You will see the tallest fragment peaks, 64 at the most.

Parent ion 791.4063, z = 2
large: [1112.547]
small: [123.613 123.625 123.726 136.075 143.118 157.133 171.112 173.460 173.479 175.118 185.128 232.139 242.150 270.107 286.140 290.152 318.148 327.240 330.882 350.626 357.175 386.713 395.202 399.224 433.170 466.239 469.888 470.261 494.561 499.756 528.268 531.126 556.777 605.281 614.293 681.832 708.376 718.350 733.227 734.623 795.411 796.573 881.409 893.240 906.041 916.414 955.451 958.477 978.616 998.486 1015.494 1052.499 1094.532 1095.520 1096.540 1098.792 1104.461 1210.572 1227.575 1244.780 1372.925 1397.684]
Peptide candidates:
- AIGIDPGYSK[GG]AYGR - 99%
Molecular formula: C70H108N20O22 | Calculated mass: 1580.7947 Da | Mass error: +2.1 ppm | Intensity explained: 82% | Bond coverage: 12 of 13 | Residues whose order the peaks leave open: A1-I2
Fragment annotation:
mz,ion
1112.547,y9
556.777,y9^2
1227.575,y10
157.133,a2
242.150,b3
795.411,y6
1015.494,y8
185.128,b2
143.118,int(IG-CO)
958.477,y7
1397.684,y12
286.140,int(GID)
1095.520,y9-NH3
171.112,int(IG)
466.239,y4
708.376,y5
232.139,y2
395.202,y3
136.075,imm Y
718.350,int(PGYSK[GG]A)
175.118,y1
1094.532,y9-H2O
399.224,int(IGID)
470.261,b5
270.107,int(DPG)
605.281,y10-H2O^2
614.293,y10^2
433.170,int(DPGY)

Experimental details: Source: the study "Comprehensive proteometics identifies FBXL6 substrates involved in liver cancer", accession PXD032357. Source organism: Mus musculus. Conditions of this sample: material: liver tissue; health: normal tissue. Peptides were produced with trypsin as the protease. The measurements used Orbitrap Fusion as the mass spectrometer and HCD for fragmentation.